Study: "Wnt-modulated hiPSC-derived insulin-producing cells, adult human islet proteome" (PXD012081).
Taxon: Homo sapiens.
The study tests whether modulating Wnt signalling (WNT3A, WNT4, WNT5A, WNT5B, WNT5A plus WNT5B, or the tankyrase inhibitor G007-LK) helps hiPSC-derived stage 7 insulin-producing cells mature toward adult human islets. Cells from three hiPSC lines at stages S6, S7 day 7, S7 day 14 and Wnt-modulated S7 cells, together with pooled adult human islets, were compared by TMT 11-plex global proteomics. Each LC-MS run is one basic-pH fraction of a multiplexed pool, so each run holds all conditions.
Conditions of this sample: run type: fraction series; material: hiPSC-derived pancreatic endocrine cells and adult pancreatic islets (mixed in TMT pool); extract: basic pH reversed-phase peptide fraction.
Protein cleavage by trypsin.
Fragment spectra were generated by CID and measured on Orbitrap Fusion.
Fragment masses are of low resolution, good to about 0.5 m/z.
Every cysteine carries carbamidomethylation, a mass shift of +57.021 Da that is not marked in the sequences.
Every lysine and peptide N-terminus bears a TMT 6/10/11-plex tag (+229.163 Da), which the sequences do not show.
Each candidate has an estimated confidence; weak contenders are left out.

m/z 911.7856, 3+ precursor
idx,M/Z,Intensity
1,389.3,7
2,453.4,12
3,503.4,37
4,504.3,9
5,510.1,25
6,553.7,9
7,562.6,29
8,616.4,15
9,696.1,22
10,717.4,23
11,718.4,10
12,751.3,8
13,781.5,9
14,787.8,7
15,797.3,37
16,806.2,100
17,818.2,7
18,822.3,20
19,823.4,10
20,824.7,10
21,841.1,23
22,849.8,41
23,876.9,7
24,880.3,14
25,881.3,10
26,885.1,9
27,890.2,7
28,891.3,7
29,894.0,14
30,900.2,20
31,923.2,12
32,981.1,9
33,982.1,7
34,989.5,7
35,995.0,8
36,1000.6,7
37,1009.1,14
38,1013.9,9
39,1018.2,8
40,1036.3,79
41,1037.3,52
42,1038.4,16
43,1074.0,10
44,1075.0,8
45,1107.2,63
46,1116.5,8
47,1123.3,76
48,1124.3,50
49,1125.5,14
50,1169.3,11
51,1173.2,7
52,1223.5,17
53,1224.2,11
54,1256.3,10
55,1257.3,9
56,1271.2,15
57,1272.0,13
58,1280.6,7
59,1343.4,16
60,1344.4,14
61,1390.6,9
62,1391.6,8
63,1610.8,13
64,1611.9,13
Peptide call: TCM[Oxidation]IATISPGISSCEYTLNTLR - very high
PTMs: oxidation on M3
Molecular formula: C112[13C]4H194N29[15N]O39S3
Calculated mass: 2732.3386 Da
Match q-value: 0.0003
Protein match: Kinesin-like protein KIF2C (KIF2C, Q99661)
Protein's organism: Homo sapiens
Order not shown by the fragments: T1-I4, P9-I11, C14-E15
Peaks accounted for: y3 at 389.3, y4 at 503.4, y4 isotope at 504.3, y5 at 616.4, b11++ at 696.1, y6 at 717.4, y6 isotope at 718.4, b4 at 751.3, y14++ at 806.2, b5 at 822.3, b5 isotope at 823.4, y15++ at 849.8, y7 at 880.3, b6 at 923.2, b16++ at 1009.1, b7 at 1036.3, b7 isotope at 1037.3, b18-H2O++ at 1107.2, b18++ at 1116.5, b8 at 1123.3, b8 isotope at 1124.3, y9 at 1169.3, b19++ at 1173.2, b20++ at 1223.5, y10 at 1256.3, y10 isotope at 1257.3, b21-H2O++ at 1271.2, b21++ at 1280.6, y11 at 1343.4, y11 isotope at 1344.4, b11 at 1390.6, b11 isotope at 1391.6, y14 at 1610.8, y14 isotope at 1611.9